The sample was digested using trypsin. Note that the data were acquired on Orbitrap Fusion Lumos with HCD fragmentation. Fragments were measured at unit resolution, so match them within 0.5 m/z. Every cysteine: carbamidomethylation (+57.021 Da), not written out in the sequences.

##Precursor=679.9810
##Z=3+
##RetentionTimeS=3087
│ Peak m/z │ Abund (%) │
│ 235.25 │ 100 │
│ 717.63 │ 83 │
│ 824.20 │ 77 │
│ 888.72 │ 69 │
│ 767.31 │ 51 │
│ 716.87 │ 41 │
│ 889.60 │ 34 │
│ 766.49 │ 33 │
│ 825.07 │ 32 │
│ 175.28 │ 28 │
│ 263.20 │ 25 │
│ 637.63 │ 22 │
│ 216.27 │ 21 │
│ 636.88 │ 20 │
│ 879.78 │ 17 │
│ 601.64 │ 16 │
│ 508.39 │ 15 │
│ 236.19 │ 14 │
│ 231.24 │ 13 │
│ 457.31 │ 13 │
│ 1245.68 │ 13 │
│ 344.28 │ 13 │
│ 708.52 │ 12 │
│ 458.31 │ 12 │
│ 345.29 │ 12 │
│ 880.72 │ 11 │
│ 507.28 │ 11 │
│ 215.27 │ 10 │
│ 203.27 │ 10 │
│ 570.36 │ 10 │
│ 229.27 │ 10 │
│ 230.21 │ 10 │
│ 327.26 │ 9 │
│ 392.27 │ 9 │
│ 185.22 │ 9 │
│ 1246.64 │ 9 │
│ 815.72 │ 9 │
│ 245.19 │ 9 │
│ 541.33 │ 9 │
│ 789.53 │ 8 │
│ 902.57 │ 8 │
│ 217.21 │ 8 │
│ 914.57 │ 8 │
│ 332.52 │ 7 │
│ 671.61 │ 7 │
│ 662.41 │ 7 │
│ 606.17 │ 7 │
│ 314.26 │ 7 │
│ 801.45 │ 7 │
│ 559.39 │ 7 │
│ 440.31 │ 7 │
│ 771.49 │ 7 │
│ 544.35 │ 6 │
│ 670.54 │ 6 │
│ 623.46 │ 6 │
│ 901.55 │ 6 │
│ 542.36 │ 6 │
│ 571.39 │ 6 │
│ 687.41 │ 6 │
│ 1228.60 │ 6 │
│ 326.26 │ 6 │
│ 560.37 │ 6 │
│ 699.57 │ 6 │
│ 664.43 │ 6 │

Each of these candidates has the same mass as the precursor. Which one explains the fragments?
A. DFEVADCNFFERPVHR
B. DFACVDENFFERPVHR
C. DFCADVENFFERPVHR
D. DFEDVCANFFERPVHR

D fits best. Match counts for b and y ions: 11 for A, 10 for B, 10 for C and 16 for D.

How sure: 99%
Assignments:
m/z 235.25: a_2
m/z 824.20: y_13++
m/z 888.72: y_14++
m/z 716.87: y_11++
m/z 175.28: y_1
m/z 263.20: b_2
m/z 636.88: y_10++
m/z 879.78: y_14-H2O++
m/z 601.64: y_9++
m/z 508.39: y_4
m/z 1245.68: b_10
m/z 507.28: b_4
m/z 392.27: b_3
m/z 1246.64: b_10 13C
m/z 245.19: b_2-H2O
m/z 623.46: b_10++
m/z 1228.60: b_10-NH3
m/z 664.43: y_5